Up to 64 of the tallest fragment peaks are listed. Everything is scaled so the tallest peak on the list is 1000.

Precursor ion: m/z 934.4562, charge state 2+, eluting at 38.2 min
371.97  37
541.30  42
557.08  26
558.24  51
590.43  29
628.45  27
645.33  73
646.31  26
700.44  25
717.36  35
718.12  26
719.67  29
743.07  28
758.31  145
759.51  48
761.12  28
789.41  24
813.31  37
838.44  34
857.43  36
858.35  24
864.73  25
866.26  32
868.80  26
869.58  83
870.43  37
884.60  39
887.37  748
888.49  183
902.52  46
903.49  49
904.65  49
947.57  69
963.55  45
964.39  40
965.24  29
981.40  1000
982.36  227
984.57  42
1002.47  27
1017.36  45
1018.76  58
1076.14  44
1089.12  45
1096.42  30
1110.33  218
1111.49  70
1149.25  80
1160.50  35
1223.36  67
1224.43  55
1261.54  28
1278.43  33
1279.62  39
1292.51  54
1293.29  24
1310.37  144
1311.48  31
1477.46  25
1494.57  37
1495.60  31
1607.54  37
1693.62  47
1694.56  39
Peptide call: [Carbamidomethyl]-AFTGREFDELSPSAQR
How sure: 70%
Other candidates: something unlisted, 30%
Fragment ions:
371.97  37 [unassigned]
541.30  42 [y(5)-NH3]
557.08  26 [unassigned]
558.24  51 [y(5)]
590.43  29 [unassigned]
628.45  27 [unassigned]
645.33  73 [y(6)]
646.31  26 [y(6) iso1]
700.44  25 [unassigned]
717.36  35 [unassigned]
718.12  26 [unassigned]
719.67  29 [unassigned]
743.07  28 [unassigned]
758.31  145 [y(7)]
759.51  48 [y(7) iso1]
761.12  28 [unassigned]
789.41  24 [unassigned]
813.31  37 [unassigned]
838.44  34 [unassigned]
857.43  36 [unassigned]
858.35  24 [unassigned]
864.73  25 [unassigned]
866.26  32 [b(7)]
868.80  26 [unassigned]
869.58  83 [unassigned]
870.43  37 [unassigned]
884.60  39 [unassigned]
887.37  748 [y(8)]
888.49  183 [y(8) iso1]
902.52  46 [unassigned]
903.49  49 [unassigned]
904.65  49 [unassigned]
947.57  69 [unassigned]
963.55  45 [unassigned]
964.39  40 [unassigned]
965.24  29 [unassigned]
981.40  1000 [b(8)]
982.36  227 [b(8) iso1]
984.57  42 [unassigned]
1002.47  27 [y(9)]
1017.36  45 [unassigned]
1018.76  58 [unassigned]
1076.14  44 [unassigned]
1089.12  45 [unassigned]
1096.42  30 [unassigned]
1110.33  218 [b(9)]
1111.49  70 [b(9) iso1]
1149.25  80 [y(10)]
1160.50  35 [unassigned]
1223.36  67 [b(10)]
1224.43  55 [b(10) iso1]
1261.54  28 [y(11)-NH3]
1278.43  33 [y(11)]
1279.62  39 [unassigned]
1292.51  54 [b(11)-H2O]
1293.29  24 [unassigned]
1310.37  144 [b(11)]
1311.48  31 [b(11) iso1]
1477.46  25 [b(13)-NH3]
1494.57  37 [b(13)]
1495.60  31 [b(13) iso1]
1607.54  37 [unassigned]
1693.62  47 [b(15)]
1694.56  39 [b(15) iso1]

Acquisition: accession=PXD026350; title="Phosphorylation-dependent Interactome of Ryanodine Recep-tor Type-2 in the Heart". Sample: Mus musculus. The study maps proteins that bind the cardiac ryanodine receptor RyR2 in mouse ventricles and asks how phosphorylation at serine 2814 changes these interactions. Wild-type ventricular lysates were pulled down with anti-RyR2 antibody, IgG isotype control or beads only. Parallel anti-RyR2 pull-downs were done from wild-type, S2814A (non-phosphorylatable) and S2814D (phosphomimetic) knock-in mice. Enzymatic digestion was performed using trypsin. The measurements used LTQ Orbitrap Discovery as the mass spectrometer and CID for fragmentation. Fragment tolerance: 0.5 m/z.